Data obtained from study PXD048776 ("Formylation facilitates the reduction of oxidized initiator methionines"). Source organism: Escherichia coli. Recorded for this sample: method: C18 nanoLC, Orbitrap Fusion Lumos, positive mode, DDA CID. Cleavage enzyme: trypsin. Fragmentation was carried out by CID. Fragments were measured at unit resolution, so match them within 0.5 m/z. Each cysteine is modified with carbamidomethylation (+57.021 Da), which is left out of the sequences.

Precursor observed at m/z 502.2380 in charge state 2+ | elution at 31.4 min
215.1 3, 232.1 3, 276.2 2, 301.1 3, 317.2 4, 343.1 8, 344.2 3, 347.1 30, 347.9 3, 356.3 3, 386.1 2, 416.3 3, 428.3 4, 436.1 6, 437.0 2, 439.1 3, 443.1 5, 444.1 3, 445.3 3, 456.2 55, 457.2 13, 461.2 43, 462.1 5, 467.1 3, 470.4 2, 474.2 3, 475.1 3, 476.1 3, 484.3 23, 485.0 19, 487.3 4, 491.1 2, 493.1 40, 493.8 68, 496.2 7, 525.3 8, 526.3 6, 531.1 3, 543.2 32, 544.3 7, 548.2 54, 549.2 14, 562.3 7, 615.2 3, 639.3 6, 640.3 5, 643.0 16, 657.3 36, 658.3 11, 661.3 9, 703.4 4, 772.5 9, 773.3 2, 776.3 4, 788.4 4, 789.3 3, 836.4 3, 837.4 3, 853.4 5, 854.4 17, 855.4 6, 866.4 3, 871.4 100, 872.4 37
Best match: VDQLSNDVN
Confidence: 99%
Formula: C40H66N12O18 | Calculated monoisotopic mass: 1002.4618 Da | Error: -0.4 ppm | Explained intensity: 70% | Bonds covered: 6 of 8 | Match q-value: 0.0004 | Protein: Major outer membrane lipoprotein Lpp (lpp, P69778) | Protein's organism: Escherichia coli | Neutral mass: 1002.461 Da | Stretches of unproven order: V1-Q3
Peak assignments:
y2	232.1
b3	343.1
y3	347.1
a4	428.3
y4-H2O	443.1
b4	456.2
b4 iso1	457.2
y4	461.2
y4 iso1	462.1
p-H2O 2+	493.1
b5-H2O	525.3
b5	543.2
b5 iso1	544.3
y5	548.2
y5 iso1	549.2
b6-H2O	639.3
b6	657.3
b6 iso1	658.3
y6	661.3
b7	772.5
b7 iso1	773.3
b8-H2O	853.4
b8-NH3	854.4
b8-NH3 iso1	855.4
b8	871.4
b8 iso1	872.4